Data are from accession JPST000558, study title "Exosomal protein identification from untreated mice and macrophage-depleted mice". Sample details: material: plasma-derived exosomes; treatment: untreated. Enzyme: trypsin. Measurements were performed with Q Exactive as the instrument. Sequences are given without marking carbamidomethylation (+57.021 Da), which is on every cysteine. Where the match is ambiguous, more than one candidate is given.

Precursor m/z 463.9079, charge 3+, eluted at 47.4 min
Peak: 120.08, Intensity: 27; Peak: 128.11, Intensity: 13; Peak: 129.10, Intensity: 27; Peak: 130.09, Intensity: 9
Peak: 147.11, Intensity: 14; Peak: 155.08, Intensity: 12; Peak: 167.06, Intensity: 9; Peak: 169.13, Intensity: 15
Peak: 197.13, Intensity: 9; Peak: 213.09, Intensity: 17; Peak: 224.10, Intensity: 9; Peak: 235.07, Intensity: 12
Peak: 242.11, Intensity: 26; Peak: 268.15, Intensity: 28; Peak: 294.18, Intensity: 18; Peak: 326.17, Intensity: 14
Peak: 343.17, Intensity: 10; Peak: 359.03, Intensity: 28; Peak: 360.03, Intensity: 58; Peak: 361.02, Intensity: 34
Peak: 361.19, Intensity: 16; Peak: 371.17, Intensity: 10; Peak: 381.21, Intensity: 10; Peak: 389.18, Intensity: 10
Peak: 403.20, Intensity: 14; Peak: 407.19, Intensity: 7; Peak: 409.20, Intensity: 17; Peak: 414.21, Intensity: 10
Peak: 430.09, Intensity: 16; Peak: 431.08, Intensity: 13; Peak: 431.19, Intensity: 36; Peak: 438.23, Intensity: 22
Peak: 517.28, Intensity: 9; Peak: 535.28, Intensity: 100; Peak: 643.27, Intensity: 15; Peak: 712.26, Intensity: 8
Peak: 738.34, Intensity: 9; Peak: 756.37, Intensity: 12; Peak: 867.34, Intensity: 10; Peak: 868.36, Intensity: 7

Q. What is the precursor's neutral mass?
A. 1388.702 Da = 3 × (m/z − 1.00728).

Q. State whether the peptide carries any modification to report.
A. The answer is yes: oxidation on M1.

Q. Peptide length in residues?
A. 13 residues long.

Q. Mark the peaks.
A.
  535.28 y5
  431.19 b4
  268.15 y5++
  120.08 imm F
  129.10 y1-H2O
  242.11 int. PGS
  438.23 y4
  294.18 y2
  213.09 int. PD
  409.20 int. PVPD
  643.27 b6
  169.13 int. PV-CO
  403.20 a4
  147.11 y1
  326.17 int. PDL
  155.08 int. PG
  756.37 b7
  235.07 b2
  389.18 int. PGSF
  381.21 y3
  197.13 int. PV
  224.10 int. PGS-H2O
  738.34 b7-H2O
  130.09 y1-NH3
  517.28 y5-H2O

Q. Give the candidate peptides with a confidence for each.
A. M[Oxidation]SPVPDLVPGSFK
Match confidence: 99%